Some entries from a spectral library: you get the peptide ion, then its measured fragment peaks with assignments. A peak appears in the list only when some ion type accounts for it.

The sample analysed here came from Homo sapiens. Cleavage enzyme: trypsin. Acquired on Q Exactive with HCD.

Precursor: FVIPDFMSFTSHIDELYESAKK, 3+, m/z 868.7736
* 185.094	2.9 [int(PD-CO)]
* 200.142	2.8 [int(AK)]
* 213.089	15.2 [int(PD)]
* 219.151	81.7 [a2]
* 247.147	100.0 [b2]
* 275.210	6.0 [y2]
* 346.249	2.8 [y3]
* 360.237	3.9 [b3]
* 433.282	10.4 [y4]
* 491.202	4.3 [int(PDFM)]
* 562.326	5.1 [y5]
* 578.234	3.0 [int(PDFMS)]
* 666.843	2.3 [y11++]
* 710.350	2.0 [y12++]
* 725.382	6.6 [y6]
* 749.026	12.7 [y19+++]
* 834.413	3.4 [y14++]
* 838.477	4.8 [y7]
* 877.948	10.0 [y15++]
* 934.954	1.5 [y16-NH3++]
* 943.458	8.6 [y16++]
* 967.525	7.7 [y8]
* 1008.472	2.3 [y17-NH3++]
* 1016.986	18.5 [y17++]
* 1065.506	1.7 [y9-NH3]
* 1074.492	11.5 [y18++]
* 1082.553	14.2 [y9]
* 1084.521	2.0 [b9]
* 1114.008	7.5 [y19-H2O++]
* 1123.017	78.0 [y19++]
* 1179.561	10.5 [y20++]
* 1195.630	10.7 [y10]
* 1332.688	9.5 [y11]
* 1885.865	1.6 [y16]
How sure: 99%

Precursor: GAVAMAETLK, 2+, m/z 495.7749
* 72.082	100.0 [immonium V]
* 74.061	9.2 [immonium T]
* 84.045	5.3 [immonium E-H2O]
* 84.082	10.4 [immonium K-NH3]
* 86.097	75.2 [immonium L/I]
* 101.072	15.1 [a2]
* 102.056	6.9 [immonium E]
* 104.053	4.5 [immonium M]
* 129.068	15.3 [b2]
* 129.103	15.6 [y1-H2O]
* 130.087	5.3 [y1-NH3]
* 143.119	15.8 [int(AV-CO)]
* 147.115	14.2 [y1]
* 171.114	12.7 [int(AV)]
* 200.143	3.7 [a3]
* 228.137	28.9 [b3]
* 260.200	7.1 [y2]
* 271.180	3.2 [a4]
* 274.124	3.2 [int(AMA)]
* 299.175	6.5 [b4]
* 430.209	2.5 [b5]
* 433.176	3.1 [int(MAET)]
* 490.291	5.3 [y4]
* 561.326	16.4 [y5]
* 692.369	27.0 [y6]
* 745.394	2.2 [y7-H2O]
* 763.406	49.0 [y7]
* 862.476	6.2 [y8]
How sure: 99%